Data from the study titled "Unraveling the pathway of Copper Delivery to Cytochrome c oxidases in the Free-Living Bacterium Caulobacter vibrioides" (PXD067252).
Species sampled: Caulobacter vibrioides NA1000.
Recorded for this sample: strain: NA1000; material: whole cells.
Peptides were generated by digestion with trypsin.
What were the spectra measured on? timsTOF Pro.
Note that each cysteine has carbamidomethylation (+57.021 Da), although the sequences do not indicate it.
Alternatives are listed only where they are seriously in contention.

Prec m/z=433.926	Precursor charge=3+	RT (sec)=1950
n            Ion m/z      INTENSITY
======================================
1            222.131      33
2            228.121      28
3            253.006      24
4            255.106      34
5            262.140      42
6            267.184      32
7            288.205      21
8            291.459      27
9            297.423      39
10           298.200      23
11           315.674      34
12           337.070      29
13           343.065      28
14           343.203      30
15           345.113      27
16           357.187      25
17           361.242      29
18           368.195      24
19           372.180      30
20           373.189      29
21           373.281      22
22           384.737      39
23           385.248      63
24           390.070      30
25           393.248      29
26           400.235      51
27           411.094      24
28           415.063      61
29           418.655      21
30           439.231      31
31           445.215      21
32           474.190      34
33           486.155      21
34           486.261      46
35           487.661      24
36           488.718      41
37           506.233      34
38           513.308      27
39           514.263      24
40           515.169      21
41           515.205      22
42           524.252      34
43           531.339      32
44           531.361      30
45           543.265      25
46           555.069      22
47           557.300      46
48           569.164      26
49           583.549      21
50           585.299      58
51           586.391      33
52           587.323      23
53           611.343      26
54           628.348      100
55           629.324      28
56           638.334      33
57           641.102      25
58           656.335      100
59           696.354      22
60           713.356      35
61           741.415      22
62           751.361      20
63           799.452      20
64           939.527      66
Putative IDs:
- IDREAAIGILTK, 90%
Mods: none
Molecular formula: C57H102N16O18
Intensity explained: 20%
Bond coverage: 4 of 11
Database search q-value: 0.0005
From protein: CarD-family transcriptional regulator (CCNA_00690, A0A0H3C7K7)
Residues: 150-161
Peak annotations: 357.187 REA internal, 361.242 y3, 368.195 b3-NH3, 385.248 y8-NH3^2, 514.263 b4, 557.300 a5, 585.299 b5, 656.335 b6, 939.527 b9